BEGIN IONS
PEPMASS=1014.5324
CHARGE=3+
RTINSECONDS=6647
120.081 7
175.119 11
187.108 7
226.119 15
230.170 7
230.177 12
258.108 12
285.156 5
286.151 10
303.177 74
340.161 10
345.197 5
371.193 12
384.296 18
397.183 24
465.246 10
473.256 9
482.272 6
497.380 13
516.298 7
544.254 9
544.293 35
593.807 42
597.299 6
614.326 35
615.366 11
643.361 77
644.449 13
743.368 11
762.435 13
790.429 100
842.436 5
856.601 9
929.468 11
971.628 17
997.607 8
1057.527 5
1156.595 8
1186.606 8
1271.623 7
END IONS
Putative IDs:
1. (tmt)-DQAVFPQNGLVVSSVDVQSVEPVDQR (99%)
Elemental formula: C129[13C]4H214N35[15N]O45 | Calculated monoisotopic mass: 3040.5668 Da | Mass error: +2.8 ppm | Share of listed intensity explained: 74% | Backbone bonds with an ion: 15 of 25 | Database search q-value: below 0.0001 | Protein match: Major vault protein (MVP, Q14764) | Location: 624-649 | Residues whose order the peaks leave open: P6-G9, L10-V15, P22-D24
Annotated peaks:
imm. F 120.081
y1 175.119
internal VS 187.108
internal PQ 226.119
whole tag 230.170
internal NGL 285.156
y2-NH3 286.151
y2 303.177
internal PQN 340.161
b1 345.197
internal PQNG 397.183
b2 473.256
a3 516.298
b3 544.293
y5-NH3 597.299
y5 614.326
a4 615.366
b4 643.361
y6 743.368
a5 762.435
b5 790.429
y7 842.436
y8 929.468
y9 1057.527
y10 1156.595
b9 1186.606
y11 1271.623

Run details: Sample origin: Homo sapiens. Experimental condition: run type: fraction series; material: cells; fraction: 3. Enzyme used for proteolysis: trypsin. Instrument: Q Exactive HF, HCD.